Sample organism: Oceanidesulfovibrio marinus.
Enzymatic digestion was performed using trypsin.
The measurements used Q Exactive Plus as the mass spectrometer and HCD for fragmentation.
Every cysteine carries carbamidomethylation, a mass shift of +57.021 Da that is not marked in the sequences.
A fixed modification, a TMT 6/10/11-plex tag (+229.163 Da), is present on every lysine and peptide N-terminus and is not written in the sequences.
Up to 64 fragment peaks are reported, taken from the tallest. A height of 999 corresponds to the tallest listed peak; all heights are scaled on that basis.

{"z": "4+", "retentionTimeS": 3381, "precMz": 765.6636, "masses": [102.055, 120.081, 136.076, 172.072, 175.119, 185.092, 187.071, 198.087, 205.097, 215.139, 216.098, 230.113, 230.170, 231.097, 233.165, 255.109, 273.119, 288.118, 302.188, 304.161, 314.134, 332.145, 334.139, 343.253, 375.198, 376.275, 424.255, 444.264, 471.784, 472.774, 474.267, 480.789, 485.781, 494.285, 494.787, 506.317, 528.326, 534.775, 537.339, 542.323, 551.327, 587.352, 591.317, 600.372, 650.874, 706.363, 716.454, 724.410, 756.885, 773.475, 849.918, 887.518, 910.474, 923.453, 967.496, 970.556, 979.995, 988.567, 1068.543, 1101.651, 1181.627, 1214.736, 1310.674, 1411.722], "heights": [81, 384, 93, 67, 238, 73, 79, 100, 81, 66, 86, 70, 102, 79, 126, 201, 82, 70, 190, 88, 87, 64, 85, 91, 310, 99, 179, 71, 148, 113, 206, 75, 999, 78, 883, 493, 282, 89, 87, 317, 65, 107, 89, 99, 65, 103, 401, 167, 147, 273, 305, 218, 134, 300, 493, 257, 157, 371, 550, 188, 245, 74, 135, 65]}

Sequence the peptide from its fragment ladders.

Neutral precursor mass: 3058.625 Da, from m/z 765.6636 at charge 4+.

With water plus a proton (19.018) as the starting point, the y ladder from the C-terminus reads:
y1 175.119: +156.101 = R
y2 304.161: +129.042 = E
y3 375.198: +71.037 = A
y4 474.267: +99.069 = V
y5 587.352: +113.085 = L/I
y6 724.410: +137.058 = H
y 910.474: +186.064 = maybe W, or A + D, or E + G; order not shown
y 967.496: +57.022 = G
y 1068.543: +101.047 = T
y 1181.627: +113.084 = L/I
y 1310.674: +129.047 = E
y 1411.722: +101.048 = T
Remaining mass between the last y ion and MH+: 1647.91 = unidentified residues

Reading from the N-terminal end, the b series starts at a proton (1.007):
b1 343.253: +342.246 = L/I with the terminal +229.16
b2 506.317: +163.064 = Y
b4 716.454: +210.137 = maybe L/I + P; order not shown
b5 773.475: +57.021 = G
b6 887.518: +114.043 = N
b7 988.567: +101.049 = T
b8 1101.651: +113.084 = L/I
b9 1214.736: +113.085 = L/I

Between the cleavages of b 1214.736 and y 1411.722, by the precursor mass: 434.18 = unidentified residues

Sequence with mass gaps: LY[210.137 Da]GNTLL[434.18 Da]TELTG[186.064 Da]HLVAER. Leu and Ile weigh the same, so both are written L.

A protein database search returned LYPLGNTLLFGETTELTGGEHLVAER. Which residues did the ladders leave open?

210.137 = PL (calculated 210.137)
434.18 = FGET (calculated 434.180)
186.064 = GE (calculated 186.064)
Peptide mass: 3058.618 Da (calculated).

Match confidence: almost certain
Peak identities:
1068.543  y10
506.317  b2
967.496  y9
716.454  b4
120.081  imm F
988.567  b7
375.198  y3
849.918  y16^2
923.453  y17^2
773.475  b5
970.556  b7-18
1181.627  y11
175.119  y1
887.518  b6
474.267  y4
255.109  internal-GNT-18
1101.651  b8
724.410  y6
979.995  y18^2
756.885  y14^2
1310.674  y12
910.474  y8
587.352  y5
706.363  y13^2
230.170  whole tag
198.087  internal-NT-18
136.076  imm Y
343.253  b1
591.317  y11^2
534.775  y10^2
304.161  y2
314.134  internal-ETT-18
216.098  internal-NT
334.139  internal-FGE
273.119  internal-GNT
102.055  imm E
205.097  internal-FG
231.097  internal-ET
187.071  internal-GE
1214.736  b9
288.118  internal-GET
172.072  internal-GN
215.139  internal-TL
1411.722  y13
332.145  internal-ETT